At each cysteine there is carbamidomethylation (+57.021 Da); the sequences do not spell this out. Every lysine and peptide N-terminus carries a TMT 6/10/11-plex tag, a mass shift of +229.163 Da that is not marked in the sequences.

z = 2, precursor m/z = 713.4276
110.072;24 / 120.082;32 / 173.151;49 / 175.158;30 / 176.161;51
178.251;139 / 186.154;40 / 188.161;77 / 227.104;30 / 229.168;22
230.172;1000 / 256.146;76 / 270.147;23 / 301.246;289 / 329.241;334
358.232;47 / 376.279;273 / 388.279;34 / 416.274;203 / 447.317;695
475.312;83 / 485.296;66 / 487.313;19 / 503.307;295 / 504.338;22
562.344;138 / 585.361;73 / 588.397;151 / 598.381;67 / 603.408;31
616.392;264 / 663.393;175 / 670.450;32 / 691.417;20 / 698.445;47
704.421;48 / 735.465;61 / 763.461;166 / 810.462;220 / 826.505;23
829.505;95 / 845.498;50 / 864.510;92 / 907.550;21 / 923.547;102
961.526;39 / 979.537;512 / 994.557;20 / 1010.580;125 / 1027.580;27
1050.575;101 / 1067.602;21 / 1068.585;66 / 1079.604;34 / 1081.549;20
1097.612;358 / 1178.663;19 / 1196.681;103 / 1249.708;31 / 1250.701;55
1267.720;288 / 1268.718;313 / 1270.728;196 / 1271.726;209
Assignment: VSSLFTDAK [99%]
Formula: C59[13C]8H110N12[15N]2O19
Theoretical neutral mass: 1424.8281 Da
Protein match: O-antigen polymerase (Dhaf_4478, B8FWI1)
Protein positions: 316-324
Measured neutral mass: 1424.841 Da
Ion assignments: intact tag 230.172; y2 447.317; b7 979.537; y8 1097.612; b1 329.241; b3 503.307; a1 301.246; y1 376.279; b4 616.392; y5 810.462; b2 416.274; y4 663.393; b5 763.461; a4 588.397; y3 562.344; y7 1010.580; y6 923.547; b8 1050.575; b6 864.510; a3 475.312; b4-H2O 598.381; b3-H2O 485.296; a5 735.465; precursor-H2O 2+ 704.421; b7-H2O 961.526; y8-H2O 1079.604; a2 388.279; Imm-F 120.082

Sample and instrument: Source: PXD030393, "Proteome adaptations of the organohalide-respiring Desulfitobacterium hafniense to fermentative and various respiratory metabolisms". The specimen is from Desulfitobacterium hafniense DCB-2. Recorded for this sample: strain: DCB-2; material: cells; extract: OFF-Gel peptide fraction; fraction: 04. Digestion of the proteins employed trypsin. Acquired on Orbitrap Fusion Lumos with HCD.